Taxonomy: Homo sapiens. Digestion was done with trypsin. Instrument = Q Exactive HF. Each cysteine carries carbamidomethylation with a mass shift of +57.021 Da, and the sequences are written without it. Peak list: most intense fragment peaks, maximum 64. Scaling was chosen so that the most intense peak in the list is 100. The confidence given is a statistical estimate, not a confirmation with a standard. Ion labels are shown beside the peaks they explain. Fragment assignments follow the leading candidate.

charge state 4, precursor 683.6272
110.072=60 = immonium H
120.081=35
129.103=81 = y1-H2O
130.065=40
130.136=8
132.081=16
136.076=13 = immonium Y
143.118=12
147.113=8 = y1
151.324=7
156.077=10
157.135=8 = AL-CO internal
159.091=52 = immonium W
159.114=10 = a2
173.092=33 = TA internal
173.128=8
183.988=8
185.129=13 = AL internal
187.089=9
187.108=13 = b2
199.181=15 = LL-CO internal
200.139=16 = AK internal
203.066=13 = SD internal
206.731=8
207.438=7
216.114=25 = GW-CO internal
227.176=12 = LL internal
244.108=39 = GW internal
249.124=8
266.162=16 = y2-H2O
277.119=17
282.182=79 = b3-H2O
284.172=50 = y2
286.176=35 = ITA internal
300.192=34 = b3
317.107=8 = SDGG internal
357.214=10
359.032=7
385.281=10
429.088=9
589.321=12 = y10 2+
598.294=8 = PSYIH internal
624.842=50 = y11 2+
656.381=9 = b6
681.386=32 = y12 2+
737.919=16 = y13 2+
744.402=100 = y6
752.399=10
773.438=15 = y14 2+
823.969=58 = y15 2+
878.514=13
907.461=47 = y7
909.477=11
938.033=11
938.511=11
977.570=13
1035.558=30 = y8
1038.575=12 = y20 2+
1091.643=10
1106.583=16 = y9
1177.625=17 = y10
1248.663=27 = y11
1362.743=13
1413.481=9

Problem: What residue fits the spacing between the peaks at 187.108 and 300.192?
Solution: The spacing of 113.084 matches leucine or isoleucine (L/I), whose residue mass is 113.084.

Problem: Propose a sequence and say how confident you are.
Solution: {"VSLLGWSDGGITALIAAAKYPSYIHK": "confident"}

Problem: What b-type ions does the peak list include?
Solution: b2, b3 and b6.

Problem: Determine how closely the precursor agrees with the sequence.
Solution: Theoretical m/z 683.6259; mass error +1.9 ppm.

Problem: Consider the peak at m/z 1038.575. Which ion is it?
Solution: The peak at m/z 1038.575 is y20 2+: the last 20 residues (SDGGITALIAAAKYPSYIHK), charge 2+.

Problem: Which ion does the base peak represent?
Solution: The peak at m/z 744.402 is assigned to y6, which represents the last 6 residues (PSYIHK), charge 1+.